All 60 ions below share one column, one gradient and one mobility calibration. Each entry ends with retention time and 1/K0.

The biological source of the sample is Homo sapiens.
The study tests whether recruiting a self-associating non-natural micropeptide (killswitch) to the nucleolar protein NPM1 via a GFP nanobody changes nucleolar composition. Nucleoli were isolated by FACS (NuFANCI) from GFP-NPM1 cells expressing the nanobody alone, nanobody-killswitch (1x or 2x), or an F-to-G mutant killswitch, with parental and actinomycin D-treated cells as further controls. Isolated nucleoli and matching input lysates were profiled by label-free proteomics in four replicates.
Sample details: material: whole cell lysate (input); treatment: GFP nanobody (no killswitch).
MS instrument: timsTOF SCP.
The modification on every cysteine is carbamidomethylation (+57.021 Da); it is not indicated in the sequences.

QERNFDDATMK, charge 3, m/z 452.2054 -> 1/K0 0.793, RT 14.8 min
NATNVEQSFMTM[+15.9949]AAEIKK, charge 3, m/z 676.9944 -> 1/K0 0.928, RT 46.8 min
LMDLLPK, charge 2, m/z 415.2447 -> 1/K0 0.770, RT 38.3 min
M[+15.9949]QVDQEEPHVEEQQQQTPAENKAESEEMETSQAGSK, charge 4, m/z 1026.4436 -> 1/K0 0.999, RT 20.3 min
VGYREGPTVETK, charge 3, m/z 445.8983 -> 1/K0 0.700, RT 14.8 min
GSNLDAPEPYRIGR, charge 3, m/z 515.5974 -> 1/K0 0.812, RT 26.2 min
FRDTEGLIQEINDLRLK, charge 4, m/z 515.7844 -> 1/K0 0.825, RT 46.8 min
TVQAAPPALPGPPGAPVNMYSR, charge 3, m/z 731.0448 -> 1/K0 0.898, RT 40.8 min
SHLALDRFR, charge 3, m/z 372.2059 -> 1/K0 0.711, RT 21.6 min
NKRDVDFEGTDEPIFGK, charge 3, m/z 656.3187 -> 1/K0 0.879, RT 30.4 min
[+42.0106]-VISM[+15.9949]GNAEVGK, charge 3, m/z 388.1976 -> 1/K0 0.682, RT 14.8 min
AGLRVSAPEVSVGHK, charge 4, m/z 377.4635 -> 1/K0 0.727, RT 24.7 min
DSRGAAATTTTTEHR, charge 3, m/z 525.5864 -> 1/K0 0.843, RT 10.8 min
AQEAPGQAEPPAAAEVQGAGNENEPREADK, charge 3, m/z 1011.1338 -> 1/K0 1.032, RT 21.6 min
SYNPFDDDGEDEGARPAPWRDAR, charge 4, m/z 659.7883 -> 1/K0 0.929, RT 33.0 min
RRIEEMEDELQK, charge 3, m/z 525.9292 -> 1/K0 0.820, RT 19.4 min
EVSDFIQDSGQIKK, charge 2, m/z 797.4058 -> 1/K0 1.066, RT 27.5 min
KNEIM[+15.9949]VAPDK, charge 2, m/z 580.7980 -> 1/K0 0.884, RT 14.2 min
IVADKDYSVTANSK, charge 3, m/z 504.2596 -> 1/K0 0.803, RT 16.5 min
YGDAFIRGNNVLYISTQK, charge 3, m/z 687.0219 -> 1/K0 0.889, RT 39.1 min
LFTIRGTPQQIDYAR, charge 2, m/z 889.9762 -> 1/K0 1.136, RT 35.0 min
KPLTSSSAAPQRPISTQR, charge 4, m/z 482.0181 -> 1/K0 0.820, RT 14.6 min
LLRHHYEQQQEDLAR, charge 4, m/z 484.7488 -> 1/K0 0.794, RT 13.5 min
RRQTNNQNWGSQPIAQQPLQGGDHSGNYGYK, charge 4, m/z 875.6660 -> 1/K0 1.009, RT 24.7 min
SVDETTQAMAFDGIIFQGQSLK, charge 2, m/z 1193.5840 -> 1/K0 1.288, RT 52.1 min
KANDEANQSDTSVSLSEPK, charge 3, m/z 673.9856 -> 1/K0 0.963, RT 18.1 min
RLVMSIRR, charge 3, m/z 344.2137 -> 1/K0 0.679, RT 17.2 min
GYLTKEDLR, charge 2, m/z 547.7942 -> 1/K0 0.904, RT 18.9 min
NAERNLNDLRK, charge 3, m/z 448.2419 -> 1/K0 0.737, RT 13.1 min
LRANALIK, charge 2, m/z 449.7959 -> 1/K0 0.835, RT 19.0 min
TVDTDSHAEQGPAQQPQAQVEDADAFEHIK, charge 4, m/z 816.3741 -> 1/K0 1.047, RT 30.5 min
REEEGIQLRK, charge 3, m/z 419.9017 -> 1/K0 0.732, RT 13.7 min
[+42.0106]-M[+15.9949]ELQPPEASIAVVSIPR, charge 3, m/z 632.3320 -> 1/K0 0.929, RT 50.6 min
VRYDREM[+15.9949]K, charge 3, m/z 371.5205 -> 1/K0 0.691, RT 10.5 min
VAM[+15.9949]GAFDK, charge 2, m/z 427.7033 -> 1/K0 0.755, RT 13.8 min
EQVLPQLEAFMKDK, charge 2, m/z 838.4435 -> 1/K0 1.091, RT 41.7 min
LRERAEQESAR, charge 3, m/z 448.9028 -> 1/K0 0.788, RT 10.6 min
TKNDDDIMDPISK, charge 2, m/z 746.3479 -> 1/K0 1.011, RT 25.1 min
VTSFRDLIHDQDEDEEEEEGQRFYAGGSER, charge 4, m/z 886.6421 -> 1/K0 1.056, RT 35.4 min
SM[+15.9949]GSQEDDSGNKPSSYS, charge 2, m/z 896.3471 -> 1/K0 1.058, RT 11.4 min
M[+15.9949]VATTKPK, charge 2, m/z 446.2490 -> 1/K0 0.796, RT 10.4 min
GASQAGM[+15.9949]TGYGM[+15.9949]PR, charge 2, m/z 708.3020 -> 1/K0 0.967, RT 23.6 min
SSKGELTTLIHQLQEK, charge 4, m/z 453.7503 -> 1/K0 0.796, RT 38.3 min
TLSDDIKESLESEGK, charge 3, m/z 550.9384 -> 1/K0 0.839, RT 34.7 min
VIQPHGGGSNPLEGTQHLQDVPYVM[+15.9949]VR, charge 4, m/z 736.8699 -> 1/K0 1.016, RT 37.3 min
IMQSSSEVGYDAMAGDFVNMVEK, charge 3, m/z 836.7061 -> 1/K0 1.098, RT 51.5 min
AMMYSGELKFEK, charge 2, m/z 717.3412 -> 1/K0 1.034, RT 31.6 min
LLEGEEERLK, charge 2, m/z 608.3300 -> 1/K0 0.960, RT 20.4 min
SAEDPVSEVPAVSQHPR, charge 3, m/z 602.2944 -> 1/K0 0.883, RT 25.7 min
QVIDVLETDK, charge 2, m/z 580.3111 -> 1/K0 0.899, RT 32.4 min
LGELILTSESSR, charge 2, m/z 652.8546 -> 1/K0 0.949, RT 35.0 min
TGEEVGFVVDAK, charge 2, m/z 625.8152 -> 1/K0 0.928, RT 30.9 min
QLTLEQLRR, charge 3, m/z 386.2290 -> 1/K0 0.701, RT 26.2 min
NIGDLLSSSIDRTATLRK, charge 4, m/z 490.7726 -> 1/K0 0.798, RT 41.9 min
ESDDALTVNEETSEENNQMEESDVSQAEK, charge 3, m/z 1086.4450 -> 1/K0 1.069, RT 28.4 min
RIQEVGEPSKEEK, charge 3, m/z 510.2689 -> 1/K0 0.848, RT 11.6 min
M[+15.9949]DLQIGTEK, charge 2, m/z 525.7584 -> 1/K0 0.848, RT 27.5 min
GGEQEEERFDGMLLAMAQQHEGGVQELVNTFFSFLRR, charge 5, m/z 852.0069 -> 1/K0 1.073, RT 64.0 min
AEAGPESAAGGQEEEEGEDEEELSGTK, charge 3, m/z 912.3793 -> 1/K0 1.062, RT 21.9 min
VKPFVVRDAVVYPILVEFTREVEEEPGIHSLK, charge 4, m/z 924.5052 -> 1/K0 1.153, RT 60.2 min